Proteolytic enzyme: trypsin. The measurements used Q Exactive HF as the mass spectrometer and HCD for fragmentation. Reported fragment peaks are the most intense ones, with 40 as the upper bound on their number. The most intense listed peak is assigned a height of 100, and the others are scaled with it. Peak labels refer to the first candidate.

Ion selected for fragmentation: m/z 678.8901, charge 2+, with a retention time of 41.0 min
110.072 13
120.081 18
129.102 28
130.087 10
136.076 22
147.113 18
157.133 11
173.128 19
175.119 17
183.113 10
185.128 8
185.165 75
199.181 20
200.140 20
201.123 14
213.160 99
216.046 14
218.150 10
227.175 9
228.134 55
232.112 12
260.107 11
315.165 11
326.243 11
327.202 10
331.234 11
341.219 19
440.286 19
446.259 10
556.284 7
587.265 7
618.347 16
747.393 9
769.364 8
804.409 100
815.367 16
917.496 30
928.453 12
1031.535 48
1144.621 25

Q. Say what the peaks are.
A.
| m/z | ion |
|---|---|
| 147.113 | y1 |
| 218.150 | y2 |
| 331.234 | y3 |
| 446.259 | y4 |
| 618.347 | y6 |
| 747.393 | y7 |
| 804.409 | y8 |
| 917.496 | y9 |
| 1031.535 | y10 |
| 1144.621 | y11 |
| 213.160 | b2 |
| 326.243 | b3 |
| 440.286 | b4 |
| 129.102 | y1-H2O |
| 130.087 | y1-NH3 |
| 200.140 | y2-H2O |
| 201.123 | y2-NH3 |
| 185.165 | a2 |
| 157.133 | LA-CO internal |
| 185.128 | LA internal |
| 199.181 | LI-CO internal |
| 227.175 | LI internal |
| 228.134 | IN internal |
| 341.219 | LIN internal |

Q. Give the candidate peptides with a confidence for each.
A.
1) VLINIGETADLAK - confident, 99%

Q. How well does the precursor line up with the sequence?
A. Calculation gives m/z 678.8903, hence an error of -0.3 ppm.

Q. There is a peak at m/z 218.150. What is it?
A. The peak at m/z 218.150 comes from y2, that is, the last 2 residues (AK), charge 1+.

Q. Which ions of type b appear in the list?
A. b2, b3 and b4.